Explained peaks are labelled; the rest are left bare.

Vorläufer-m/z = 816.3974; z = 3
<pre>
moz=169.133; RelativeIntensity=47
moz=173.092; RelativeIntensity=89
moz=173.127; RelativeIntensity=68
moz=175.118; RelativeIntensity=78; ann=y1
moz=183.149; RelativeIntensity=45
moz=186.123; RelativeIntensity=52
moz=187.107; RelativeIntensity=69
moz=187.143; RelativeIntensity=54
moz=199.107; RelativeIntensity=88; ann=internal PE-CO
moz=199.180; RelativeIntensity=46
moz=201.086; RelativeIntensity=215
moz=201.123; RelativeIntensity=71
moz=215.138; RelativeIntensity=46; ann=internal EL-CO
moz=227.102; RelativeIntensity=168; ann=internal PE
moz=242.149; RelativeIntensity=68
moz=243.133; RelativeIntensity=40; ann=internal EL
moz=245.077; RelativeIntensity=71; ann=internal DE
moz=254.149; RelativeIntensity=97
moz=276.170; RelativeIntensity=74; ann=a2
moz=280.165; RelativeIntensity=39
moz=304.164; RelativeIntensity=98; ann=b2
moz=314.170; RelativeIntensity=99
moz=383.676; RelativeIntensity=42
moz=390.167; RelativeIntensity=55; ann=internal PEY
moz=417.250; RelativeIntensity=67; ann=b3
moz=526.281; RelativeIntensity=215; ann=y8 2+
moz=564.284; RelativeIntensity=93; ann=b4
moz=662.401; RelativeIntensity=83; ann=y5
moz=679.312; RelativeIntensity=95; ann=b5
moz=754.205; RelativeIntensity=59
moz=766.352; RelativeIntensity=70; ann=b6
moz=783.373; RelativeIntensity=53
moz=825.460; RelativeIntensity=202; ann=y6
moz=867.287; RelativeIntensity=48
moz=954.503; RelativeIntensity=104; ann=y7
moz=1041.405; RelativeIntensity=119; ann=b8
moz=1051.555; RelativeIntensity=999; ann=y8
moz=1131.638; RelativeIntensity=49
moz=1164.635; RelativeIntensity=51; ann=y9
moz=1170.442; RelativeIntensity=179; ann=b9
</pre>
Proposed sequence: [+57.0215]-VFIM[+15.9949]DSC[+57.0215]DELIPEYLNFIR
ID confidence: likely, 70%

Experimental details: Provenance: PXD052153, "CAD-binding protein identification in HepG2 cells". Sample species: Homo sapiens. Conditions of this sample: strain: HepG2; material: cell lysate; genotype: stable expression of FLAG-tagged CAD; treatment: pull-down with bait FLAG-CAD; extract: anti-FLAG M2 affinity purification, on-bead tryptic digest. The protein sample was treated with trypsin for digestion. Run on Q Exactive, fragmented with HCD.